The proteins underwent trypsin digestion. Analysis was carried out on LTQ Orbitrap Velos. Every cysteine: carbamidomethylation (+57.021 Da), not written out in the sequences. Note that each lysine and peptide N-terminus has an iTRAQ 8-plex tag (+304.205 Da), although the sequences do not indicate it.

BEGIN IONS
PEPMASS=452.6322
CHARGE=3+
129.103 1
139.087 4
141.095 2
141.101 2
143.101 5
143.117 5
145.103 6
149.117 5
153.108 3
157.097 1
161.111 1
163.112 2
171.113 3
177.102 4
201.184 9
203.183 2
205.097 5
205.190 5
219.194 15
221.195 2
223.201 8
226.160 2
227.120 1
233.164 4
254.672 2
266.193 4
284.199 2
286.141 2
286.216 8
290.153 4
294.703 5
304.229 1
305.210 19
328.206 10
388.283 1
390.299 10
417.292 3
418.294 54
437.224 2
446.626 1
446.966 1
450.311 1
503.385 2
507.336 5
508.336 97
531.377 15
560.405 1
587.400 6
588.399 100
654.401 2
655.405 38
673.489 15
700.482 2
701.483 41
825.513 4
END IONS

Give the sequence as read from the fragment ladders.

Precursor m/z = 452.6322, charge = 3+, neutral mass = 1354.875 Da.

Reading the y ions from the C-terminus, with water plus a proton (19.018) as the start:
y2 508.336: +489.318 = maybe G + K(+304.21); order not shown
y3 655.405: +147.069 = F
y5 825.513: +170.108 = maybe A + V, or G + L/I; order not shown
Going from the last y ion to the whole peptide (MH+): 530.37 = perhaps L/I + L/I, after taking off the terminal +304.21

The b-ion series, read from the N-terminus, with a start of 1.007 (one proton):
b1 418.294: +417.287 = L/I with the terminal +304.21
b2 531.377: +113.083 = L/I
b3 588.399: +57.022 = G
b4 701.483: +113.084 = L/I
Subtracting water and the last b ion from MH+: 636.39 = a gap (residues unknown)

Combined: LLGLF{489.318}. These steps give only the mass of each gap. Any L could be I.

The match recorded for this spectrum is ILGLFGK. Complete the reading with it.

Gap 489.318 -> GK[+304.2054] (489.322)
Total: 1354.880 Da calculated, 1354.875 Da from the precursor.

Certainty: 99%
Ion assignments: LG-CO internal at 143.117; LG internal at 171.113; FG-CO internal at 177.102; FG internal at 205.097; y1++ at 226.160; y2++ at 254.672; tag ion at 305.210; y3++ at 328.206; a1 at 390.299; b1 at 418.294; p-H2O+++ at 446.626; a2 at 503.385; y2 at 508.336; b2 at 531.377; a3 at 560.405; b3 at 588.399; y3 at 655.405; a4 at 673.489; b4 at 701.483; y5 at 825.513